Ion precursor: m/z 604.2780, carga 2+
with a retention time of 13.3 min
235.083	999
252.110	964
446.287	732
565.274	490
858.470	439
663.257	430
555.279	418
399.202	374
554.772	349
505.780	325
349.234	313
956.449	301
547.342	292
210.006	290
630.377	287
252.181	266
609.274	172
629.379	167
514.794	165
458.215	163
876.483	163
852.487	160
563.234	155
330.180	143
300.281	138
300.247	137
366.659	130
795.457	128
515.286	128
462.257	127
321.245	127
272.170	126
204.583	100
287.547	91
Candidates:
1. NHPMT(ph)PEAVK(+4) 80%
Peak annotations:
b2-NH3	235.083
b2	252.110
y3	321.245
y5	547.342
precursor-H3PO4++	555.279
b5-H3PO4	563.234
y6-H3PO4	630.377
y8-H3PO4	858.470
y8	956.449

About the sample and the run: Organism: Homo sapiens. Sample conditions: strain: Jurkat (CD22BBz CAR clone) co-incubated with NALM6; material: cells; time: 15 min co-incubation; extract: phosphopeptides (TiO2 and Fe-NTA enrichment); fraction: high pH fraction 5. Enzyme: trypsin. Fragmentation was carried out by HCD, with Q Exactive HF-X as the instrument.